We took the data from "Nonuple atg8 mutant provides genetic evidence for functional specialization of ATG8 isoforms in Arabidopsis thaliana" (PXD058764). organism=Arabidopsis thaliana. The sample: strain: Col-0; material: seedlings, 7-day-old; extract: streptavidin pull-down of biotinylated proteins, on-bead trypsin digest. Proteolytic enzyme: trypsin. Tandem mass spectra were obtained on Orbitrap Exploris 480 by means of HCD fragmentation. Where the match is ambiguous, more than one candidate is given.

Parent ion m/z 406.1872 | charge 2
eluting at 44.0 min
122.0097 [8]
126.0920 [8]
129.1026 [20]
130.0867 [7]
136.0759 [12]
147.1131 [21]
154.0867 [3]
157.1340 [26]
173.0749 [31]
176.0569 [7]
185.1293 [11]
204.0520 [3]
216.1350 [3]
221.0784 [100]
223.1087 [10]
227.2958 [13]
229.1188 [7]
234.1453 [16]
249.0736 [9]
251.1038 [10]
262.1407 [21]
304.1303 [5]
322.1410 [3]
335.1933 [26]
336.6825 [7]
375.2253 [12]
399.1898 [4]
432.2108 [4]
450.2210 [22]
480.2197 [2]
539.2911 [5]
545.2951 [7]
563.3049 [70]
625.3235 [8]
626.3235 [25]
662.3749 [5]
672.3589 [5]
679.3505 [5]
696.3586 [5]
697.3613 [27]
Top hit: C[Methylthio]VLDTSK - very high, 98%
Modifications: methylthio (MMTS) blocking on C1; Monoisotopic mass: 810.3616 Da; Share of listed intensity explained: 55%; Backbone bonds with an ion: 6 of 6; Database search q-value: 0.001; Precursor neutral mass: 810.360 Da
Assignments:
122.0097 [8] a1
126.0920 [8] ?
129.1026 [20] y1-H2O
130.0867 [7] y1-NH3
136.0759 [12] ?
147.1131 [21] y1
154.0867 [3] ?
157.1340 [26] ?
173.0749 [31] ?
176.0569 [7] ?
185.1293 [11] ?
204.0520 [3] ?
216.1350 [3] y2-H2O
221.0784 [100] a2
223.1087 [10] ?
227.2958 [13] ?
229.1188 [7] int LD
234.1453 [16] y2
249.0736 [9] b2
251.1038 [10] ?
262.1407 [21] ?
304.1303 [5] ?
322.1410 [3] ?
335.1933 [26] y3
336.6825 [7] ?
375.2253 [12] ?
399.1898 [4] ?
432.2108 [4] y4-H2O
450.2210 [22] y4
480.2197 [2] ?
539.2911 [5] ?
545.2951 [7] y5-H2O
563.3049 [70] y5
625.3235 [8] ?
626.3235 [25] ?
662.3749 [5] y6
672.3589 [5] ?
679.3505 [5] ?
696.3586 [5] ?
697.3613 [27] ?